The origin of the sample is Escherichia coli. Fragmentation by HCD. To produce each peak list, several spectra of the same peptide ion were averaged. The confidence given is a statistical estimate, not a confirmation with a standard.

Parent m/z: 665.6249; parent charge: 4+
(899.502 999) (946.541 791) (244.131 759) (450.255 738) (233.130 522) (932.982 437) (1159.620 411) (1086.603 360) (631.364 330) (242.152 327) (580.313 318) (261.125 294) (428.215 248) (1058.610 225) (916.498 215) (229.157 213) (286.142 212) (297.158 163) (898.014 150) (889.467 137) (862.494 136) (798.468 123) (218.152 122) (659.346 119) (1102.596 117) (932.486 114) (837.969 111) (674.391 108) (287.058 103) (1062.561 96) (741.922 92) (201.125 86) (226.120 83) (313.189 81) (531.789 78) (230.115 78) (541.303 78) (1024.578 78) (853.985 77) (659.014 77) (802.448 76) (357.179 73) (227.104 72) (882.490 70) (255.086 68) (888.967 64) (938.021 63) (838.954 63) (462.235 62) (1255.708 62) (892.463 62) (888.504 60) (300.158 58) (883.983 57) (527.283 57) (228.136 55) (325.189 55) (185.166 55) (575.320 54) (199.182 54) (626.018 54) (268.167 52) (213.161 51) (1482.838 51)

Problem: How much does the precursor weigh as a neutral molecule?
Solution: A neutral mass of 2658.470 Da follows from (m/z − 1.00728) × 4.

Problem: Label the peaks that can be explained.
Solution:
mz,ion
218.152,y_2
1255.708,y_11
1482.838,y_13
741.922,y_13++
798.468,y_14++
862.494,y_15++
898.014,y_16++
946.541,y_17++
631.364,y_17+++
1024.578,y_19++
242.152,b_2
313.189,b_3
428.215,b_4
541.303,b_5
201.125,y_2-NH3
853.985,y_15-NH3++
938.021,y_17-NH3++
228.136,AGV internal
268.167,VPA internal
286.142,VAD internal
297.158,PAQ internal
300.158,ADI internal
325.189,AGVP internal
357.179,DIAG internal

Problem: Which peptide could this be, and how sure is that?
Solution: [Carbamyl]-VVADIAGVPAQINIAEVRKPELDAK
Reliability: 99%
Lower-ranked matches: n/a

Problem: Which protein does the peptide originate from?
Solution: Small ribosomal subunit protein uS3 (rpsC, P0A7V3), residues 90 to 114.

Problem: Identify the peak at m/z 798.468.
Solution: Peak m/z 798.468 -> y_14++: the last 14 residues (INIAEVRKPELDAK), charge 2+.

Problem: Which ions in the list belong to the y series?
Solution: y2, y11, y13, y14, y15, y16, y17 and y19.

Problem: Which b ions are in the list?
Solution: b2, b3, b4 and b5.